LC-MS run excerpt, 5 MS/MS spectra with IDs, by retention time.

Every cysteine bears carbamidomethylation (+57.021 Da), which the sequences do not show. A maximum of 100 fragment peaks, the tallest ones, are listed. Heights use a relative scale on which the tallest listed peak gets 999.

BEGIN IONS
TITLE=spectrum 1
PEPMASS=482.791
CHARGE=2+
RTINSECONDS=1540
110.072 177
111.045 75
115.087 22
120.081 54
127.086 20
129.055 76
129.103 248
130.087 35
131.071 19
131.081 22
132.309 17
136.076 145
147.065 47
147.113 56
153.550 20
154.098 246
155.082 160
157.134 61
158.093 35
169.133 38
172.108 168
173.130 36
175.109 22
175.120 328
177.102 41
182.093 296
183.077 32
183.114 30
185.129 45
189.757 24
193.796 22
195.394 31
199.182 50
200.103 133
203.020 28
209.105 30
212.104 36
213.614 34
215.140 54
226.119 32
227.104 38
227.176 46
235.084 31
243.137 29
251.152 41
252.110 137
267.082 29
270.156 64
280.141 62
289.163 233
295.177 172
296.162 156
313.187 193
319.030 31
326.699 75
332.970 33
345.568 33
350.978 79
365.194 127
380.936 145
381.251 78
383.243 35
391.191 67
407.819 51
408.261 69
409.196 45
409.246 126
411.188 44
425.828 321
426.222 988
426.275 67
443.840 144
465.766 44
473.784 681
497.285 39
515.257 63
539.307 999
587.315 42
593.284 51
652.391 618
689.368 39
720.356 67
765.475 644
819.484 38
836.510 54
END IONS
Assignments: 110.072 [imm H] | 157.134 [int(AL-CO)] | 158.093 [y1-NH3] | 172.108 [a2] | 175.120 [y1] | 182.093 [b2-H2O] | 183.077 [b2-NH3] | 185.129 [int(AL)] | 199.182 [int(LL-CO)] | 200.103 [b2] | 227.176 [int(LL)] | 251.152 [int(IH)] | 252.110 [int(HN)] | 270.156 [y4++] | 289.163 [y2] | 295.177 [b3-H2O] | 296.162 [b3-NH3] | 313.187 [b3] | 326.699 [y5++] | 365.194 [int(IHN)] | 383.243 [y6++] | 408.261 [b4-H2O] | 409.196 [y3-NH3] | 409.246 [b4-NH3] | 426.222 [y3] | 426.275 [b4] | 473.784 [precursor-H2O++] | 539.307 [y4] | 652.391 [y5] | 765.475 [y6] | 819.484 [y7-NH3] | 836.510 [y7]
Suggested sequence: QALLIHNR (99%)

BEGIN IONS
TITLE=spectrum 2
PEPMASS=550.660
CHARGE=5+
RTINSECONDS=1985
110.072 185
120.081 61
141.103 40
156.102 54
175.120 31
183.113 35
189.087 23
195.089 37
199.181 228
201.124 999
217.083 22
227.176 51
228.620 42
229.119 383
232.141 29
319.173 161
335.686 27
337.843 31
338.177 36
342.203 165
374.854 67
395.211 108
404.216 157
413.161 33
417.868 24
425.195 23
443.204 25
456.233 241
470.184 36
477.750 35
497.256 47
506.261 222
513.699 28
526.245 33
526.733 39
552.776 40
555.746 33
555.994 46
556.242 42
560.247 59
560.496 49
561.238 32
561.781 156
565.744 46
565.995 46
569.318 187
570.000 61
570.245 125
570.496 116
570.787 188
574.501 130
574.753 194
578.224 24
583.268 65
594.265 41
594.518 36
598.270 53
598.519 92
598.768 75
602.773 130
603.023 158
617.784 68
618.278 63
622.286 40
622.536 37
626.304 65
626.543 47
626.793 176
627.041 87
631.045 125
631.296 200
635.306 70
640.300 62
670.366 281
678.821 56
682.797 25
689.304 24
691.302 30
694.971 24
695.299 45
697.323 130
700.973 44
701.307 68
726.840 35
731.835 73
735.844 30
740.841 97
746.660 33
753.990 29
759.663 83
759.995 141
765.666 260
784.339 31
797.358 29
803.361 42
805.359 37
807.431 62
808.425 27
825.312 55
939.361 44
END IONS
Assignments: 110.072 [imm H] | 120.081 [imm F] | 175.120 [y1] | 189.087 [int(SE-CO)] | 195.089 [int(GH)] | 199.181 [int(IL-CO)] | 201.124 [a2] | 217.083 [int(SE)] | 227.176 [int(IL)] | 228.620 [y4++] | 229.119 [b2] | 232.141 [y2] | 319.173 [y3] | 335.686 [y6++] | 337.843 [y9+++] | 338.177 [y9+++ iso1] | 342.203 [b3] | 395.211 [y7-H2O++] | 404.216 [y7++] | 443.204 [int(GFHT)] | 456.233 [y4] | 477.750 [y8++] | 497.256 [y9-H2O++] | 506.261 [y9++] | 561.781 [y10-H2O++] | 569.318 [y5] | 570.787 [y10++] | 626.304 [y11-H2O++] | 626.793 [y11-NH3++] | 631.296 [b11-H2O++] | 635.306 [y11++] | 640.300 [b11++] | 670.366 [y6] | 678.821 [y12++] | 697.323 [b12++] | 700.973 [y18+++] | 701.307 [y18+++ iso1] | 726.840 [y13-H2O++] | 731.835 [b13-H2O++] | 735.844 [y13++] | 740.841 [b13++] | 746.660 [y19+++] | 765.666 [y20+++] | 803.361 [y21+++] | 805.359 [b14++] | 807.431 [y7]
Suggested sequence: DILIGHERDDDNSEEGFHTIHSGR (99%)

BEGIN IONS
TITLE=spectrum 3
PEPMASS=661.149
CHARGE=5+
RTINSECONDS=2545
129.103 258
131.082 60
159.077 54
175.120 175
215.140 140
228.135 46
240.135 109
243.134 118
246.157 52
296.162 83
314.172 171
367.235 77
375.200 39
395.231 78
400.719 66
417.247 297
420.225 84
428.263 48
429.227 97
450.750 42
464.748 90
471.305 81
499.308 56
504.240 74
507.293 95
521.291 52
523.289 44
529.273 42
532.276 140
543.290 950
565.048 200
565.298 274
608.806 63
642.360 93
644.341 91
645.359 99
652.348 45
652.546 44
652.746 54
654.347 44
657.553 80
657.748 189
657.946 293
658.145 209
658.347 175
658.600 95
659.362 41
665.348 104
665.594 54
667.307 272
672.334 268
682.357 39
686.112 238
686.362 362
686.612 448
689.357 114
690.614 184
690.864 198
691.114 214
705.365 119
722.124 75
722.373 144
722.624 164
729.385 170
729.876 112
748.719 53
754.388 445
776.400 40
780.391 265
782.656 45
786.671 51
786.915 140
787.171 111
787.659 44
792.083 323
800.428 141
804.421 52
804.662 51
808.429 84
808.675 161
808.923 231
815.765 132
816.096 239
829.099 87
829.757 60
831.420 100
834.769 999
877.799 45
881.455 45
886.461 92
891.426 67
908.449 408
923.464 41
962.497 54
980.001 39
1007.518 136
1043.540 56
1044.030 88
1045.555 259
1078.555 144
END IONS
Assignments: 131.082 [a2] | 159.077 [b2] | 175.120 [y1] | 400.719 [b7++] | 417.247 [y3] | 420.225 [b8-H2O++] | 428.263 [b4] | 429.227 [b8++] | 464.748 [b9++] | 521.291 [b10++] | 529.273 [int(RDEK)] | 532.276 [y4] | 543.290 [b5] | 644.341 [a6] | 645.359 [y5] | 657.553 [precursor-H2O^5] | 657.748 [precursor-NH3^5] | 657.946 [precursor-NH3^5 iso1] | 658.145 [precursor-NH3^5 iso2] | 658.347 [precursor-NH3^5 iso3] | 672.334 [b6] | 705.365 [y18+++] | 754.388 [y19+++] | 792.083 [y20+++] | 800.428 [b7] | 815.765 [y21+++] | 816.096 [y21+++ iso1] | 831.420 [y7] | 834.769 [y22+++] | 886.461 [b24+++] | 962.497 [b26+++] | 1045.555 [y9]
Suggested sequence: ASLRDEKGALFQAHARYRADTLGELDLER (99%)

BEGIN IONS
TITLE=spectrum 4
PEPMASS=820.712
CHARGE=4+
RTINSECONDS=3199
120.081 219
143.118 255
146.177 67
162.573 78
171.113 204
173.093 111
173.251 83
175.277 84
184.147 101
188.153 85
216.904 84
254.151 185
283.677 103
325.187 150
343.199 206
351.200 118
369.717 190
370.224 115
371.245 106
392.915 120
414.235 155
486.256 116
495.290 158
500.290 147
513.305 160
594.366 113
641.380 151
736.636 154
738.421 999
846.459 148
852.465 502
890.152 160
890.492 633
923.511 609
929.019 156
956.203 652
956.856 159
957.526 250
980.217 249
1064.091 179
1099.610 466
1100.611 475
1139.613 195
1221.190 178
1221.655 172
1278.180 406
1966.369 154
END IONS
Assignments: 143.118 [a2] | 171.113 [b2] | 173.093 [int(TA)] | 254.151 [b3-H2O] | 325.187 [b4-H2O] | 343.199 [b4] | 369.717 [y7++] | 370.224 [y3-H2O] | 414.235 [b5] | 495.290 [b6-H2O] | 513.305 [b6] | 594.366 [b7-H2O] | 641.380 [y6] | 738.421 [y7] | 852.465 [y25+++] | 890.152 [y26+++] | 929.019 [y17++] | 956.203 [y28+++] | 957.526 [y18++] | 1064.091 [y20++] | 1099.610 [y21++] | 1278.180 [y25++]
Suggested sequence: GITAAVVINGSVANVGGTLRYKGETLPPVGVNR (90%)

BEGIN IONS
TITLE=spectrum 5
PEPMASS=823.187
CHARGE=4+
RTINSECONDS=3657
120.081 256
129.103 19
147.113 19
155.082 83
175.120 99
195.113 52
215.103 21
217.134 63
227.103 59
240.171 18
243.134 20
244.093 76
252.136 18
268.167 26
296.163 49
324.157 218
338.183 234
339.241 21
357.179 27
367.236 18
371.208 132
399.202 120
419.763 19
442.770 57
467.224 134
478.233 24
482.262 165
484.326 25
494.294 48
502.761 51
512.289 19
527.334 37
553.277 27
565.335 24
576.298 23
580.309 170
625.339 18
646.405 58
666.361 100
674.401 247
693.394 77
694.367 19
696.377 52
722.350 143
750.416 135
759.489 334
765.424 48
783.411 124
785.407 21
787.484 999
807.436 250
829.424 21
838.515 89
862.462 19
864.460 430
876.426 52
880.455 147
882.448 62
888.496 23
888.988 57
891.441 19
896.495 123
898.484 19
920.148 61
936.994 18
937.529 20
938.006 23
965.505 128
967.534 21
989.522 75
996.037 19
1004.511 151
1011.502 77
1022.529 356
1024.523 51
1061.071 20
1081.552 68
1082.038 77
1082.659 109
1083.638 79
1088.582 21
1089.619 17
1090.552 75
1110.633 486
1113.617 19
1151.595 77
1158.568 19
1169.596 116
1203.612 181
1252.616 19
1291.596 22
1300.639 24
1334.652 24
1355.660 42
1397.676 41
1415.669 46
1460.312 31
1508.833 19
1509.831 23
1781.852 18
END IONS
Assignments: 120.081 [imm F] | 155.082 [int(PG)] | 175.120 [y1] | 195.113 [int(PP)] | 215.103 [int(VD)] | 227.103 [int(PE)] | 243.134 [int(LE)] | 252.136 [int(PGP)] | 268.167 [int(PGI)] | 324.157 [int(PPE)] | 338.183 [y2] | 367.236 [int(PGIV)] | 399.202 [int(PGPF)] | 442.770 [b8++] | 467.224 [y3] | 478.233 [int(PPEPG)] | 482.262 [int(PGIVD)] | 502.761 [y10-H2O++] | 512.289 [int(PFPGI)] | 527.334 [b5] | 553.277 [int(PGPFPG)] | 576.298 [y11-H2O++] | 580.309 [y4] | 646.405 [a6] | 674.401 [b6] | 693.394 [y5] | 750.416 [y6] | 759.489 [a7] | 787.484 [b7] | 807.436 [y7] | 864.460 [y8] | 882.448 [y17-H2O++] | 888.496 [b17++] | 891.441 [y17++] | 965.505 [y9] | 1004.511 [y10-H2O] | 1022.529 [y10] | 1061.071 [b20++] | 1081.552 [y21-H2O++] | 1082.038 [y21-NH3++] | 1090.552 [y21++] | 1110.633 [b10] | 1151.595 [y11-H2O] | 1169.596 [y11] | 1300.639 [y12] | 1415.669 [y13] | 1508.833 [b14] | 1509.831 [b14 iso1]
Suggested sequence: VRGTLFLPPEPGPFPGIVDMFGTGGGLLEYR (99%)

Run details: Species: Homo sapiens. Digestion: trypsin. Fragmentation used: HCD.